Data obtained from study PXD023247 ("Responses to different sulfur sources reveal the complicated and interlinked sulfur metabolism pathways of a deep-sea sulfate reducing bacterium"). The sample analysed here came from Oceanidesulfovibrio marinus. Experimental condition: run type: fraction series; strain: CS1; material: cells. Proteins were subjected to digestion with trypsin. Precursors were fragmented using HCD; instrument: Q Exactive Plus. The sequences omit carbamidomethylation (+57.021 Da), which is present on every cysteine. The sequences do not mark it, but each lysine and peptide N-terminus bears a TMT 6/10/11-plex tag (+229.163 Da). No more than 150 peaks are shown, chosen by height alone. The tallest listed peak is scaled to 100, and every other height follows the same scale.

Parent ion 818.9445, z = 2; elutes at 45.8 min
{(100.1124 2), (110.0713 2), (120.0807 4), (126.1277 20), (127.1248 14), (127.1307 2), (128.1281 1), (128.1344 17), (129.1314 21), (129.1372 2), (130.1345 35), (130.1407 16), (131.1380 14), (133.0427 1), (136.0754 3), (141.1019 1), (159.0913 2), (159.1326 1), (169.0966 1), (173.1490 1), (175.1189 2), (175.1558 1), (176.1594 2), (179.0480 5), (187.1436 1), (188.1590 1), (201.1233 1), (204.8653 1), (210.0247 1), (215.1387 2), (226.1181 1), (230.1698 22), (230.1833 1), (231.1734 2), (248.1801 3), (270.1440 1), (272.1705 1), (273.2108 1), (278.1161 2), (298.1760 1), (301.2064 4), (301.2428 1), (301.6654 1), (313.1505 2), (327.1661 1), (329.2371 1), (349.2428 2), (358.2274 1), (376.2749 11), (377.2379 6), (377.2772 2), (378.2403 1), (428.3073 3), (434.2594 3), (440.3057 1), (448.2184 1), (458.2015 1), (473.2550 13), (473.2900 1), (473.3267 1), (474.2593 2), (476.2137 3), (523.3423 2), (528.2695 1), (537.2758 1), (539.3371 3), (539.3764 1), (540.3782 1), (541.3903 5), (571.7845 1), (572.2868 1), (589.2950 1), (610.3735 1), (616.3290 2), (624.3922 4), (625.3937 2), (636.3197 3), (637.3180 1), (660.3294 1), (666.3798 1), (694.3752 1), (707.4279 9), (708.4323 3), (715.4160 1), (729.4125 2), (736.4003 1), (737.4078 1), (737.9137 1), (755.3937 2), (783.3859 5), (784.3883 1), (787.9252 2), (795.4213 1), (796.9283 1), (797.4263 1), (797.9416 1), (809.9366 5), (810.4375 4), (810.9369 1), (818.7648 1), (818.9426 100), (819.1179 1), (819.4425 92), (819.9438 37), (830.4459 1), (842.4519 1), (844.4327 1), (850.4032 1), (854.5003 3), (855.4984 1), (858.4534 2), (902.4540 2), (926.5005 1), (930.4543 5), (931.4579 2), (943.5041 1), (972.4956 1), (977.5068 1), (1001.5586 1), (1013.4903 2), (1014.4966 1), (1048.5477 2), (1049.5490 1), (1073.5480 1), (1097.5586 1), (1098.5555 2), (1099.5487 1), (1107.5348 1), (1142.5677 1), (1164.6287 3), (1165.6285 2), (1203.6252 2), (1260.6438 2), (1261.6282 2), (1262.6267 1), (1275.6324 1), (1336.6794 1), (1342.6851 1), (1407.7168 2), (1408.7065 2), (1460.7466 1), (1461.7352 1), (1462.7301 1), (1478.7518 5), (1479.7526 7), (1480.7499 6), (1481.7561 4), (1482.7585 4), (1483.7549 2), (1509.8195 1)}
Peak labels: 120.0807 F immonium; 126.1277 tag reporter; 127.1248 tag reporter; 127.1307 tag reporter; 128.1281 tag reporter; 128.1344 tag reporter; 129.1314 tag reporter; 129.1372 tag reporter; 130.1345 tag reporter; 130.1407 tag reporter; 131.1380 tag reporter; 136.0754 Y immonium; 230.1698 intact tag; 231.1734 intact tag 13C; 273.2108 a1; 301.2064 b1; 358.2274 b2; 376.2749 y1; 377.2772 y1 13C; 473.2550 b3; 474.2593 b3 13C; 539.3371 y2; 610.3735 y3; 636.3197 b4; 637.3180 b4 13C; 660.3294 y9-NH3++; 707.4279 y4; 708.4323 y4 13C; 755.3937 a5; 783.3859 b5; 784.3883 b5 13C; 809.9366 p-H2O++; 810.4375 p-H2O++ 13C; 810.9369 p-H2O++ 13C2; 818.9426 p++; 819.4425 p++ 13C; 819.9438 p++ 13C2; 854.5003 y5; 855.4984 y5 13C; 902.4540 a6; 930.4543 b6; 931.4579 b6 13C; 1001.5586 y6; 1098.5555 b8; 1164.6287 y7; 1165.6285 y7 13C; 1336.6794 y9
Sequence: AGDYFFPAYK
Posterior probability: 0.99
PTMs: only the fixed ones | Chemical formula: C75[13C]8H115N13[15N]2O19 | Calculated mass: 1635.8703 Da | Mass error: +2.5 ppm | Bonds covered: 9 of 9 | Measured neutral mass: 1635.874 Da | Residues the ladder does not order: none